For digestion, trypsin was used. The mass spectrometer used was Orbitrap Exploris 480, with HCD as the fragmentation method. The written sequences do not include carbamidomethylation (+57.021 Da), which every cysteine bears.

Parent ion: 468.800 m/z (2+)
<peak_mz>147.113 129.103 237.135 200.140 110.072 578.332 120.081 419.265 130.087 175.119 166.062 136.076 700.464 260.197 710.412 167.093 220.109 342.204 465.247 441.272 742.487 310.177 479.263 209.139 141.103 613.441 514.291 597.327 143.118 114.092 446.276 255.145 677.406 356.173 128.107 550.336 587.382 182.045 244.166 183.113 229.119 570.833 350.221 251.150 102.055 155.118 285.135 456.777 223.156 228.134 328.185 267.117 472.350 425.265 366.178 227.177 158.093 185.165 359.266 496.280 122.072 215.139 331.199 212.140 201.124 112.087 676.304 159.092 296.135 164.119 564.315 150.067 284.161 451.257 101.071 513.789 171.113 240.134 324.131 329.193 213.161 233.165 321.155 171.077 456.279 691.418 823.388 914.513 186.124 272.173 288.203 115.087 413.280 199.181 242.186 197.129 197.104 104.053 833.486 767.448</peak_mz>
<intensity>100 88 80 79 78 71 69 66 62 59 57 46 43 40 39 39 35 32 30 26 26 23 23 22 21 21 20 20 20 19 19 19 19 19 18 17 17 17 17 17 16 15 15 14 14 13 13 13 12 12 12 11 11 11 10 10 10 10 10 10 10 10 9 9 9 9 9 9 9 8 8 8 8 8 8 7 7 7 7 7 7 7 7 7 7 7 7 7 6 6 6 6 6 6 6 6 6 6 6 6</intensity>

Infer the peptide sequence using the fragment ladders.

A precursor at m/z 468.800 with charge 2+ means a neutral mass of 935.585 Da.

y ions: C-terminus first, starting mass water plus a proton (19.018):
y1 147.113: +128.095 = K
y2 260.197: +113.084 = L/I
y3 359.266: +99.069 = V
y4 472.350: +113.084 = L/I
y5 587.382: +115.032 = D
y6 700.464: +113.082 = L/I
From: last y ion; to: whole peptide (MH+); difference: 236.13 = a gap, perhaps H + V

b series, N-terminal end first, starting from the mass of a proton (1.007):
b2 237.135: +236.128 = a gap, perhaps H + V
b3 350.221: +113.086 = L/I
b4 465.247: +115.026 = D
b5 578.332: +113.085 = L/I
b6 677.406: +99.074 = V
Subtracting water and the last b ion from MH+: 241.18 = a gap, perhaps K + L/I

Partial sequence: {236.128}LDLVLK. L stands for leucine or isoleucine, which have the same mass.

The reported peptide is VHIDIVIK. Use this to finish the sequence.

- VH: calculated 236.127, observed 236.128
The whole peptide comes to 935.580 Da, against 935.585 measured.

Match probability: 0.99
Peak labels:
110.072  imm(H)
129.103  y1-H2O
130.087  y1-NH3
147.113  y1
209.139  a2
237.135  b2
242.186  y2-H2O
260.197  y2
328.185  int(DIV)
342.204  int(IDI)
350.221  b3
359.266  y3
366.178  int(HID)
419.265  y7++
441.272  int(IDIV)
465.247  b4
472.350  y4
479.263  int(HIDI)
550.336  a5
578.332  b5
587.382  y5
677.406  b6
700.464  y6